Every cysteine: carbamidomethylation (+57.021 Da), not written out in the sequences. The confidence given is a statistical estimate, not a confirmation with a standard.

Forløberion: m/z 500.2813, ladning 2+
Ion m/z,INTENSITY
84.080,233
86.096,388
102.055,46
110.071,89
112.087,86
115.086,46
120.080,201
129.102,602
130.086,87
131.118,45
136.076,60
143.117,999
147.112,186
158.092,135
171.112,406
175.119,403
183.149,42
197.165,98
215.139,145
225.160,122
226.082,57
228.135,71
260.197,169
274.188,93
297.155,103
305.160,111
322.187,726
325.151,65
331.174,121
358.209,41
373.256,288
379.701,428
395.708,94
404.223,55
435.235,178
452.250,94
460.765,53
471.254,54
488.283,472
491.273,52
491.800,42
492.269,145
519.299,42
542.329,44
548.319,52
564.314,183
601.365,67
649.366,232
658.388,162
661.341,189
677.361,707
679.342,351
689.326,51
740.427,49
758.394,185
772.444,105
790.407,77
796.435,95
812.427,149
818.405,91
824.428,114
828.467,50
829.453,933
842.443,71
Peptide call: AVGNGIN[Deamidated]VVR
Estimated confidence: 99%
Modifications: deamidation on N7; Elemental formula: C42H74N14O14; Bonds covered: 8 of 9; Precursor neutral mass: 998.548 Da
Fragment assignments: a2 143.12, y8 829.45, y4 488.28, b2 171.11, y1 175.12, imm L/I 86.10, y3 373.26, y6 658.39, y8-NH3 812.43, y1-NH3 158.09, y2 274.19, imm R-NH3 112.09, b3 228.14, y5 601.37, b4-NH3 325.15, y4-NH3 471.25, precursor-H2O++ 491.27

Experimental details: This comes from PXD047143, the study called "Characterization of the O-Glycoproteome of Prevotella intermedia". Species of origin: Prevotella intermedia ATCC 25611 = DSM 20706. Enzyme: trypsin. The peptides were measured on Orbitrap Fusion Lumos.